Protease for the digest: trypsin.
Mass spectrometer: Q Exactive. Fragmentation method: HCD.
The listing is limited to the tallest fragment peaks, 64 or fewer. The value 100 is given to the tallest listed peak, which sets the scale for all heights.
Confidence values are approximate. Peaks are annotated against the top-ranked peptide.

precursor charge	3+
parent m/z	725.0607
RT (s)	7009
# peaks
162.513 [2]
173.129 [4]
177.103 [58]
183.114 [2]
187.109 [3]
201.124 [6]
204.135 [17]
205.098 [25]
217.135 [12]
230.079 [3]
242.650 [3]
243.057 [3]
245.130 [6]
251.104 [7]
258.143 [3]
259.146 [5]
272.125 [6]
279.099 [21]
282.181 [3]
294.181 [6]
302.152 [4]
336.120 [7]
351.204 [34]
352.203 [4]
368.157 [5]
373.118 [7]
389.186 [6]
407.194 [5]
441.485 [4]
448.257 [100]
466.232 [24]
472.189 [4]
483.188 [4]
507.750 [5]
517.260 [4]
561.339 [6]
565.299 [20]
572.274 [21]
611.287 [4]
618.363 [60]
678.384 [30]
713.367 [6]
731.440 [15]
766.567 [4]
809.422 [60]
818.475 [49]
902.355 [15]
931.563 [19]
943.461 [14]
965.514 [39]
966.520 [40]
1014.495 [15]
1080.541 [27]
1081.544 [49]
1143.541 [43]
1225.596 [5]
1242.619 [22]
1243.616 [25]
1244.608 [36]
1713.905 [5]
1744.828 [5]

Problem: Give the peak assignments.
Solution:
204.135,y_2
351.204,y_3
448.257,y_4
561.339,y_5
618.363,y_6
731.440,y_7
818.475,y_8
931.563,y_9
713.367,b_6
943.461,b_8
1014.495,b_9
507.750,b_9++
1143.541,b_10
572.274,b_10++
1242.619,b_11
187.109,y_2-NH3
1225.596,b_11-NH3
173.129,int VT-CO
183.114,int VT-H2O
201.124,int VT
217.135,int PF-CO
245.130,int PF
258.143,int SLG
302.152,int PFG
373.118,int PC[Carbamidomethyl]D
472.189,int PC[Carbamidomethyl]DV
1243.616,b_11 13C

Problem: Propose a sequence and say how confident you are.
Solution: KIPC[Carbamidomethyl]DVTEAEVISLGLPFGK
Est. probability: 0.99
Next best: nothing close
Probable second peptide in the scan: GFYDGVMLVDGFK, charge 2, m/z 724.35; its peaks: b_2 205.098, y_2 294.181, y_4 466.232, b_4 483.188, y_5 565.299, y_6 678.384, y_7 809.422, y_9 965.514, y_10 1080.541